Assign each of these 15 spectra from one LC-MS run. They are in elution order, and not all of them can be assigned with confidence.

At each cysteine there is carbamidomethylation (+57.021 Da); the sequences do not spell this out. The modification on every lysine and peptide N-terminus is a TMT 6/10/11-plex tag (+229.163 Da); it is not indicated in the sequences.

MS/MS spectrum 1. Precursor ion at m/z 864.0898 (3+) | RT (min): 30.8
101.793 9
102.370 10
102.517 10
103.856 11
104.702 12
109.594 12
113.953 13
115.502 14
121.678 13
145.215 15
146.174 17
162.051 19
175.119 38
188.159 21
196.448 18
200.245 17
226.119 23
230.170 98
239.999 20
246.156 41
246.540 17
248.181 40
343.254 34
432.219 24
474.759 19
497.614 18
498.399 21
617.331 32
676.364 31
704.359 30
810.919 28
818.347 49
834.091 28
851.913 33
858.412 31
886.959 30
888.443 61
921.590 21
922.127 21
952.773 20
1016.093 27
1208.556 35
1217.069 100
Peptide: LCNSPSPQMNGKPCEGEAR [0.90]
Precursor neutral mass: 2589.248 Da
Residues whose order the peaks leave open: C2-N3, P5-S6, P7-K12, P13-E15, G16-E17
Fragment annotation: 175.119 -> y(1); 230.170 -> cleaved tag; 246.156 -> y(2); 343.254 -> b(1); 432.219 -> y(4); 617.331 -> b(3); 676.364 -> a(4); 704.359 -> b(4); 818.347 -> y(7); 851.913 -> y(13)^2; 858.412 -> precursor-17^3; 886.959 -> b(12)^2; 888.443 -> b(6)

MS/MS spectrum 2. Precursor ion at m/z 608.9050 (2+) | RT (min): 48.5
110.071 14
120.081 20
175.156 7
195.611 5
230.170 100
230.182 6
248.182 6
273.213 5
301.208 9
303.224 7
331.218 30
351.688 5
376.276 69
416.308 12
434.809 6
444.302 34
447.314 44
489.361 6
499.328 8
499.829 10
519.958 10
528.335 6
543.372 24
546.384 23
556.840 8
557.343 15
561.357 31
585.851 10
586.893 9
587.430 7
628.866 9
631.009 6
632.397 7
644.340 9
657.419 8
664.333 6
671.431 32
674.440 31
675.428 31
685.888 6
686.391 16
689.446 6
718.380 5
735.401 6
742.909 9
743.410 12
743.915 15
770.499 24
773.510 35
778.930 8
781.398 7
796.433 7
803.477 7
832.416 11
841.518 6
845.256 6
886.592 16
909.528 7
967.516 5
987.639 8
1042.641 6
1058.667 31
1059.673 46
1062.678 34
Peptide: TIVQVAK [0.99]
Precursor neutral mass: 1215.795 Da
Residues whose order the peaks leave open: none
Fragment annotation: 230.170 -> cleaved tag; 303.224 -> a(1); 331.218 -> b(1); 376.276 -> y(1); 416.308 -> a(2); 444.302 -> b(2); 447.314 -> y(2); 543.372 -> b(3); 546.384 -> y(3); 657.419 -> y(4)-17; 671.431 -> b(4); 674.440 -> y(4); 770.499 -> b(5); 773.510 -> y(5); 886.592 -> y(6)

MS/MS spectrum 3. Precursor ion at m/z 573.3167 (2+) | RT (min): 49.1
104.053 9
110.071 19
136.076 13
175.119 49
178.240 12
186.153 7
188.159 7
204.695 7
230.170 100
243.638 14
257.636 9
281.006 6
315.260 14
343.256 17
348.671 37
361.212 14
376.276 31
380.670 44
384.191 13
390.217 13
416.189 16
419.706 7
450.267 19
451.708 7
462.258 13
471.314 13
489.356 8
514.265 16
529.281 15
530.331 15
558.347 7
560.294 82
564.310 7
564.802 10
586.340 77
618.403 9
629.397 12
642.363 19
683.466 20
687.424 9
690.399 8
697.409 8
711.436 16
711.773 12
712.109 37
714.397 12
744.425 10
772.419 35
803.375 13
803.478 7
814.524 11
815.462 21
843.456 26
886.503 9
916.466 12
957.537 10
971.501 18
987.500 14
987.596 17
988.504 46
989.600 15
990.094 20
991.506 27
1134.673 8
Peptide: LQDWAQR [0.98]
Precursor neutral mass: 1144.619 Da
Residues whose order the peaks leave open: none
Fragment annotation: 175.119 -> y(1); 230.170 -> cleaved tag; 315.260 -> a(1); 343.256 -> b(1); 471.314 -> b(2); 558.347 -> a(3); 560.294 -> y(4); 564.310 -> precursor-18^2; 564.802 -> precursor-17^2; 586.340 -> b(3); 744.425 -> a(4); 772.419 -> b(4); 803.375 -> y(6); 815.462 -> a(5); 843.456 -> b(5)

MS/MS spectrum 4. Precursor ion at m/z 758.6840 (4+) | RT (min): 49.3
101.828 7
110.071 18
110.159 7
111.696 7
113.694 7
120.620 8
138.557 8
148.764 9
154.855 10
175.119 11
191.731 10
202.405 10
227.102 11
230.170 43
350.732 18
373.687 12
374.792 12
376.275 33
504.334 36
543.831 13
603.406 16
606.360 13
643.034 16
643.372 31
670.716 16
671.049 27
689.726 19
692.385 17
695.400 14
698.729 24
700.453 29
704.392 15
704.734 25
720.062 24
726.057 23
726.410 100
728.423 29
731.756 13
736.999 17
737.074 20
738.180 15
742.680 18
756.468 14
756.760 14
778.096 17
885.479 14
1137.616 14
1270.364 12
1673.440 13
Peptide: KEAGELKPEEEM[+15.9949]TVGPVQK [0.90]
Precursor neutral mass: 3030.707 Da
Residues whose order the peaks leave open: K1-L6, K7-E11, V14-G15
Fragment annotation: 230.170 -> cleaved tag; 350.732 -> y(4)^2; 376.275 -> y(1); 504.334 -> y(2); 543.831 -> b(6)^2; 603.406 -> y(3); 643.372 -> b(11)^3; 692.385 -> b(12)^3; 700.453 -> y(4); 726.057 -> b(13)^3; 742.680 -> precursor-64^4; 778.096 -> b(15)^3

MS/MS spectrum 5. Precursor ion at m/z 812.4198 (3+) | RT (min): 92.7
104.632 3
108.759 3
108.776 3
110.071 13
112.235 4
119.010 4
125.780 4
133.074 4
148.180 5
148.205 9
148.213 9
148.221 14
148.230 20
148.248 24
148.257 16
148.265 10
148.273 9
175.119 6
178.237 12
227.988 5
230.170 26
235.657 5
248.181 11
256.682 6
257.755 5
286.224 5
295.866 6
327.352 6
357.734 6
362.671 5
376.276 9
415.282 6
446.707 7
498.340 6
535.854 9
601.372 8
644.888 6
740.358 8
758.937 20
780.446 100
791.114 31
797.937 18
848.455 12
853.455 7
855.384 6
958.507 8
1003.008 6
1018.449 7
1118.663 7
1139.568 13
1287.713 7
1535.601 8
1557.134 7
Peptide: LKEIQMSEYDATTYER [0.90]
Precursor neutral mass: 2434.238 Da
Residues whose order the peaks leave open: L1-E3, I4-Q5, A11-E15
Fragment annotation: 175.119 -> y(1); 230.170 -> cleaved tag; 415.282 -> b(3)^2; 535.854 -> b(5)^2; 601.372 -> b(6)^2; 644.888 -> b(7)^2; 740.358 -> y(6); 848.455 -> b(10)^2; 855.384 -> y(7); 1018.449 -> y(8)

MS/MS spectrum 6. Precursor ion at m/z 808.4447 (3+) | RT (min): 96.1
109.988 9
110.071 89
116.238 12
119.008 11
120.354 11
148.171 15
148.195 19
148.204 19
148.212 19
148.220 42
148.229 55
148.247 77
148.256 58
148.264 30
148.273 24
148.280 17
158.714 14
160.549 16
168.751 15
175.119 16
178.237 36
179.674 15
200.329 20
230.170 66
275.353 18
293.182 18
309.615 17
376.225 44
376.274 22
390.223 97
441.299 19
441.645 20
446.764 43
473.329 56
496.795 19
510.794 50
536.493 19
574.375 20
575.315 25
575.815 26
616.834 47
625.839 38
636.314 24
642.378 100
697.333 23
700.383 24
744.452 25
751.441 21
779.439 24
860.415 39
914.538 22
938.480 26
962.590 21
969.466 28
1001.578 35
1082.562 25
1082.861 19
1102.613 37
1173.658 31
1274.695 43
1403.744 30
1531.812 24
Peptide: GAVAGGHLQETATSVQTALLNR [0.90]
Precursor neutral mass: 2422.312 Da
Residues whose order the peaks leave open: G1-G6, V15-N21
Fragment annotation: 110.071 -> H immonium; 175.119 -> y(1); 230.170 -> cleaved tag; 390.223 -> b(7)^2; 446.764 -> b(8)^2; 510.794 -> b(9)^2; 575.315 -> b(10)^2; 575.815 -> b(10)^2+i; 616.834 -> b(11)-18^2; 625.839 -> b(11)^2; 642.378 -> b(6); 751.441 -> a(7); 779.439 -> b(7); 914.538 -> y(8); 1001.578 -> y(9); 1102.613 -> y(10); 1173.658 -> y(11); 1274.695 -> y(12); 1403.744 -> y(13); 1531.812 -> y(14)

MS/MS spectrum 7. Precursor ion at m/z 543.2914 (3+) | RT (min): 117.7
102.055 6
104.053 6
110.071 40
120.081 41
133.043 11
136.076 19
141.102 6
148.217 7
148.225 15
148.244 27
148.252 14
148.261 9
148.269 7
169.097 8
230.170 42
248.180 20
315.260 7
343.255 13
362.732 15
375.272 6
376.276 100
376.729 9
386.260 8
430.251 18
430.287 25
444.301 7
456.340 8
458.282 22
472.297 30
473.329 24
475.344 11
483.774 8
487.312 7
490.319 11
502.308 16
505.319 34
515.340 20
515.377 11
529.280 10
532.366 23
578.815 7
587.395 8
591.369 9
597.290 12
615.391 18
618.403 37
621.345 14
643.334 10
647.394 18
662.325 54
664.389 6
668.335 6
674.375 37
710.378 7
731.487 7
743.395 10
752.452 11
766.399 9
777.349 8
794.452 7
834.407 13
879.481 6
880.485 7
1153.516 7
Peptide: LEAMCFDGVK [0.99]
Precursor neutral mass: 1626.852 Da
Residues whose order the peaks leave open: A3-M4
Fragment annotation: 102.055 -> E immonium; 104.053 -> M immonium; 120.081 -> F immonium; 133.043 -> C(cam) immonium; 230.170 -> cleaved tag; 315.260 -> a(1); 343.255 -> b(1); 376.276 -> y(1); 444.301 -> a(2); 472.297 -> b(2); 475.344 -> y(2); 515.340 -> a(3); 532.366 -> y(3); 647.394 -> y(4); 674.375 -> b(4); 834.407 -> b(5); 1153.516 -> b(8)

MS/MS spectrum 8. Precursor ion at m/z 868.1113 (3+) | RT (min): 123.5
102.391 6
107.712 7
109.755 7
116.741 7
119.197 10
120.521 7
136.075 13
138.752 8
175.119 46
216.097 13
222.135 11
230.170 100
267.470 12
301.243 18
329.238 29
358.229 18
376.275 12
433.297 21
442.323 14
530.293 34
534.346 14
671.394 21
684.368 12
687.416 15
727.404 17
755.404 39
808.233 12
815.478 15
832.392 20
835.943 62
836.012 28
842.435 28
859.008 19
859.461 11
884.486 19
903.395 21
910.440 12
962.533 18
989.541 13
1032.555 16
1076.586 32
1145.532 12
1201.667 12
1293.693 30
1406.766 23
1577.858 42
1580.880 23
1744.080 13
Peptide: WNPGASPSNTGEVNFQSGIIAAR [0.90]
Precursor neutral mass: 2601.312 Da
Residues whose order the peaks leave open: W1-N2, P3-G4, P7-V13, S17-A22
Fragment annotation: 175.119 -> y(1); 216.097 -> GAS internal; 230.170 -> cleaved tag; 530.293 -> b(2); 684.368 -> b(4); 687.416 -> y(7); 727.404 -> a(5); 755.404 -> b(5); 815.478 -> y(8); 842.435 -> b(6); 962.533 -> y(9); 1076.586 -> y(10)

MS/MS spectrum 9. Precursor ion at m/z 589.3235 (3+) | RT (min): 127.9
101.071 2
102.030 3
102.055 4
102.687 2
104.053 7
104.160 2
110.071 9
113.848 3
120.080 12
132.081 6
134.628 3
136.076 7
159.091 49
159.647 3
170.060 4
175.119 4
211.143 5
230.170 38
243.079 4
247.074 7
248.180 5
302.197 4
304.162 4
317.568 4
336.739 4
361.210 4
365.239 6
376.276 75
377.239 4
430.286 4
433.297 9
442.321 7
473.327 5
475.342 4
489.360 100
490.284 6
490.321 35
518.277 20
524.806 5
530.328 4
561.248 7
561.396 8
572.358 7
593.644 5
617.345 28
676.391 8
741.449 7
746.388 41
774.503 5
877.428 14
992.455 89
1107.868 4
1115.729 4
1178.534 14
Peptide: SNSVEMDWVLK [0.99]
Precursor neutral mass: 1764.949 Da
Residues whose order the peaks leave open: S1-S3
Fragment annotation: 102.055 -> E immonium; 104.053 -> M immonium; 159.091 -> W immonium; 230.170 -> cleaved tag; 247.074 -> MD internal; 376.276 -> y(1); 489.360 -> y(2); 490.284 -> a(3); 518.277 -> b(3); 617.345 -> b(4); 746.388 -> b(5); 774.503 -> y(4); 877.428 -> b(6); 992.455 -> b(7); 1178.534 -> b(8)

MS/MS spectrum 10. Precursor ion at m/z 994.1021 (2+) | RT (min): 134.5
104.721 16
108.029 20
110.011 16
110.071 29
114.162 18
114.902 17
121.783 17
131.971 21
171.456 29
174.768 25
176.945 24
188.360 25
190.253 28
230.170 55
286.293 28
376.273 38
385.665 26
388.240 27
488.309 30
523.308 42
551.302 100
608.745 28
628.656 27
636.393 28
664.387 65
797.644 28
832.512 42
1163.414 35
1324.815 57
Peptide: GTYIPVPVVSQLQK [0.90]
Precursor neutral mass: 1986.190 Da
Residues whose order the peaks leave open: G1-T2, P5-V9, S10-Q13
Fragment annotation: 230.170 -> cleaved tag; 376.273 -> y(1); 388.240 -> b(2); 523.308 -> a(3); 551.302 -> b(3); 636.393 -> a(4); 664.387 -> b(4); 832.512 -> y(5)

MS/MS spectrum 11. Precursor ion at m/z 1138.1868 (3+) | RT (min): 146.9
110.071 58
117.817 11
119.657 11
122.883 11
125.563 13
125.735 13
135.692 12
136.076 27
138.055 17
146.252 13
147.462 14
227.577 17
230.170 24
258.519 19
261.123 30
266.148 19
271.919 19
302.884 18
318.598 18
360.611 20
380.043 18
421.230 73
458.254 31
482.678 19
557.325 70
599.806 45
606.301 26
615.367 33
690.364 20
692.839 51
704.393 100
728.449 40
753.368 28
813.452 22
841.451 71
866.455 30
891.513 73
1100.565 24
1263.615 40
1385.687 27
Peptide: NNVFHLEDGEPYCETDYYALFGTICR [0.90]
Precursor neutral mass: 3411.539 Da
Residues whose order the peaks leave open: N1-N2, L6-D8, G9-E10, P11-D16, Y18-A19, G22-R26
Fragment annotation: 110.071 -> H immonium; 136.076 -> Y immonium; 230.170 -> cleaved tag; 261.123 -> PY internal; 421.230 -> b(5)^2; 458.254 -> b(2); 557.325 -> b(3); 599.806 -> b(8)^2; 606.301 -> y(5); 692.839 -> b(10)^2; 704.393 -> b(4); 753.368 -> y(6); 813.452 -> a(5); 841.451 -> b(5); 866.455 -> y(7); 1100.565 -> y(9); 1263.615 -> y(10)

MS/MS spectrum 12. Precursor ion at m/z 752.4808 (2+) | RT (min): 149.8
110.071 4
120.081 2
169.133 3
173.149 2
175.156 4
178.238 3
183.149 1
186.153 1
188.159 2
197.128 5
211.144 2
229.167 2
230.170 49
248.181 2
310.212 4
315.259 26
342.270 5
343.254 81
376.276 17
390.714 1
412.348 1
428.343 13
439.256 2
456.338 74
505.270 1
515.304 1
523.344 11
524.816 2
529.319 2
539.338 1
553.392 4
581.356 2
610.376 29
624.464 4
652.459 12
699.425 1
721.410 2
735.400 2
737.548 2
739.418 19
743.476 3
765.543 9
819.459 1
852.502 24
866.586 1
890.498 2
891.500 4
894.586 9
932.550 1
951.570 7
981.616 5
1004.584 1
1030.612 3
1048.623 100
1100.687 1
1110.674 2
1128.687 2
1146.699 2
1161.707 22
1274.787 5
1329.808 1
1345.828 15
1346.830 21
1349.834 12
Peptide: LLPGGPRPRRR [0.75]
Precursor neutral mass: 1502.947 Da
Fragment annotation: 183.149 -> LP-28 internal; 211.144 -> LP internal; 230.170 -> cleaved tag; 315.259 -> a(1); 343.254 -> b(1); 428.343 -> a(2); 456.338 -> b(2); 524.816 -> y(9)^2; 553.392 -> b(3); 581.356 -> y(10)^2; 743.476 -> precursor-18^2; 951.570 -> y(8); 1048.623 -> y(9); 1161.707 -> y(10)

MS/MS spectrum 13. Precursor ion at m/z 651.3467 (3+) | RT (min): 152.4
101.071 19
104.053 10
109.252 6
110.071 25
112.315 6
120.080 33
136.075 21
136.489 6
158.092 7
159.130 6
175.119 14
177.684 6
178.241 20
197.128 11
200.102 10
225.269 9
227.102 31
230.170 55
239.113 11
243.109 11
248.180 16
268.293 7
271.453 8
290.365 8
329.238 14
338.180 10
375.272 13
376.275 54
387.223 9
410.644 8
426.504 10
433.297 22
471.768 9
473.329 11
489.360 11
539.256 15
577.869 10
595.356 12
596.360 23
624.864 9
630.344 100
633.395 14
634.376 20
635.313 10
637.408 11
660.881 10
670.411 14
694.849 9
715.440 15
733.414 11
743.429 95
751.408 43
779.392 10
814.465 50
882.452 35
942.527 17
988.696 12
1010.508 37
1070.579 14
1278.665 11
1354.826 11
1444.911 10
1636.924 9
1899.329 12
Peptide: VWDLAQQMVLNSYR [0.99]
Precursor neutral mass: 1951.018 Da
Residues whose order the peaks leave open: W2-D3, V9-L10, N11-S12
Fragment annotation: 101.071 -> Q immonium; 104.053 -> M immonium; 136.075 -> Y immonium; 158.092 -> y(1)-17; 175.119 -> y(1); 200.102 -> AQ internal; 230.170 -> cleaved tag; 329.238 -> b(1); 338.180 -> y(2); 539.256 -> y(4); 630.344 -> b(3); 635.313 -> y(5)-17; 743.429 -> b(4); 751.408 -> y(6); 814.465 -> b(5); 882.452 -> y(7); 942.527 -> b(6); 1010.508 -> y(8); 1070.579 -> b(7)

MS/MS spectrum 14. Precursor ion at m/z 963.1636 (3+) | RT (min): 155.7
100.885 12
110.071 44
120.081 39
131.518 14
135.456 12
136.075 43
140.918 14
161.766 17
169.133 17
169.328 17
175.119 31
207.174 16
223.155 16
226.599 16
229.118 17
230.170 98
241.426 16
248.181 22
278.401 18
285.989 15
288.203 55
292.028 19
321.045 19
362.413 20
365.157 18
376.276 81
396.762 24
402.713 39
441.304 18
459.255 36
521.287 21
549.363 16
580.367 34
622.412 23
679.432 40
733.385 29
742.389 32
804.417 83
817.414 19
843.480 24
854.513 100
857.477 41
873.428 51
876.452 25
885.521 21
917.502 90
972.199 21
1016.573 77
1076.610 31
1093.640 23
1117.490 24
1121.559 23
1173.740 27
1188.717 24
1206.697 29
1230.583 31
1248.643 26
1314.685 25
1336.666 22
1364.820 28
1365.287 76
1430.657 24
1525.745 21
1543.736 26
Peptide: NGQGFALVYSITAQSTFNDLQDLR [0.90]
Precursor neutral mass: 2886.469 Da
Residues whose order the peaks leave open: N1-F5, Y9-A13, Q14-S15, T16-D22
Fragment annotation: 120.081 -> F immonium; 136.075 -> Y immonium; 175.119 -> y(1); 230.170 -> cleaved tag; 288.203 -> y(2); 733.385 -> b(5); 804.417 -> b(6); 917.502 -> b(7); 1016.573 -> b(8); 1121.559 -> y(9); 1248.643 -> b(10)-18; 1336.666 -> y(11)

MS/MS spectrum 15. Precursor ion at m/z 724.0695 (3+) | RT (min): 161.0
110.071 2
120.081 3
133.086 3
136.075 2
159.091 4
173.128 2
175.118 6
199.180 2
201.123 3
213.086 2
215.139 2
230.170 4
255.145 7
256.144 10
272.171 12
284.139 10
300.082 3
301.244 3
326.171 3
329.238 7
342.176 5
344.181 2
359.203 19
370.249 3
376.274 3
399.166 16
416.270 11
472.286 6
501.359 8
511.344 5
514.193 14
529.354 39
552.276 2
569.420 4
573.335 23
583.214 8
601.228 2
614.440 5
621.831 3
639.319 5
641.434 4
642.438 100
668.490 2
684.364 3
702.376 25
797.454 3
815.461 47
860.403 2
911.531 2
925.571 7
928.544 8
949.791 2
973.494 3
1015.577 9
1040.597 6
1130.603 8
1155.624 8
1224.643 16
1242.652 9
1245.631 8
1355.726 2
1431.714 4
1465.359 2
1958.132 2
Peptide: VSILPWDDSILETLSPR [0.99]
Precursor neutral mass: 2169.187 Da
Residues whose order the peaks leave open: none
Fragment annotation: 159.091 -> W immonium; 173.128 -> SI-28 internal; 175.118 -> y(1); 201.123 -> SI internal; 215.139 -> TL internal; 230.170 -> cleaved tag; 255.145 -> y(2)-17; 256.144 -> PW-28 internal; 272.171 -> y(2); 284.139 -> PW internal; 301.244 -> a(1); 326.171 -> LET-18 internal; 329.238 -> b(1); 342.176 -> y(3)-17; 344.181 -> LET internal; 359.203 -> y(3); 399.166 -> PWD internal; 416.270 -> b(2); 472.286 -> y(4); 501.359 -> a(3); 511.344 -> b(3)-18; 514.193 -> PWDD internal; 529.354 -> b(3); 573.335 -> y(5); 601.228 -> PWDDS internal; 614.440 -> a(4); 642.438 -> b(4); 684.364 -> y(6)-18; 702.376 -> y(6); 797.454 -> y(7)-18; 815.461 -> y(7); 925.571 -> b(6); 928.544 -> y(8); 1015.577 -> y(9); 1040.597 -> b(7); 1130.603 -> y(10); 1155.624 -> b(8); 1224.643 -> b(9)-18; 1242.652 -> b(9); 1245.631 -> y(11); 1431.714 -> y(12)

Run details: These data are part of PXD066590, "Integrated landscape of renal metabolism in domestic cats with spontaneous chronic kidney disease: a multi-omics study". Taxonomy: Felis catus. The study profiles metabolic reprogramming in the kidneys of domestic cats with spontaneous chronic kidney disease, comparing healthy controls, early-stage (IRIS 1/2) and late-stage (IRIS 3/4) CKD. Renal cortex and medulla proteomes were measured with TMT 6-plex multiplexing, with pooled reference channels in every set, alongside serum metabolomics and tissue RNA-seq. The proteins underwent trypsin digestion. Tandem mass spectra were obtained on Orbitrap Fusion Lumos.